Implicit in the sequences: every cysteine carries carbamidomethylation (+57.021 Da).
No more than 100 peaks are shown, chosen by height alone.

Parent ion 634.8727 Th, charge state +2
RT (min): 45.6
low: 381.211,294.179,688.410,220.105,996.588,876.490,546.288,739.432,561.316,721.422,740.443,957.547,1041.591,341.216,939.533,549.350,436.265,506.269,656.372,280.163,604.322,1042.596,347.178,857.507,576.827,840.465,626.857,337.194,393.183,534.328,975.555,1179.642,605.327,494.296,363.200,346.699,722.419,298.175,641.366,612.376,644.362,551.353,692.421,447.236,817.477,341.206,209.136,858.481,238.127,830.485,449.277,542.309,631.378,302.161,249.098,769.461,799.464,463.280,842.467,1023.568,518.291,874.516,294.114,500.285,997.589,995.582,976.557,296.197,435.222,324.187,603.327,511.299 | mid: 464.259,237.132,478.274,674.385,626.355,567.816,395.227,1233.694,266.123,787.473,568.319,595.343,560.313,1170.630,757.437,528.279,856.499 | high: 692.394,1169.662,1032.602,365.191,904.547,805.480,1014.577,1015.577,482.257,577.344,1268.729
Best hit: VHQVLPISTFK
Conf.: firm
Modifications: none
Precursor error: +1.6 ppm
Explained intensity: 71%
Bond coverage: 9 of 10
Residues the ladder does not order: F10-K11
Matched peaks: 692.394 y6, 1169.662 y10, 1032.602 y9, 365.191 b3, 904.547 y8, 805.480 y7, 482.257 y4, 577.344 b5, 1268.729 parent, 464.259 b4, 237.132 b2, 478.274 int HQVL, 674.385 y6-H2O, 626.355 parent-NH3++, 395.227 y3, 266.123 int HQ, 787.473 b7, 595.343 y5, 560.313 b5-NH3, 856.499 b8-H2O, 294.179 y2, 546.288 int PISTF, 561.316 b5-NH3 iso1, 957.547 b9-H2O, 341.216 int QVL, 549.350 a5, 436.265 a4, 347.178 b3-H2O, 857.507 b8-H2O iso1, 576.827 y10-NH3++, 626.857 parent-NH3++ iso1, 337.194 a3, 975.555 b9, 346.699 y6++, 298.175 y5++, 447.236 b4-NH3, 209.136 a2, 238.127 int HQ-CO, 769.461 b7-H2O, 874.516 b8, 976.557 b9 iso1

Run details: Cleaved with trypsin. The instrument used was timsTOF Pro.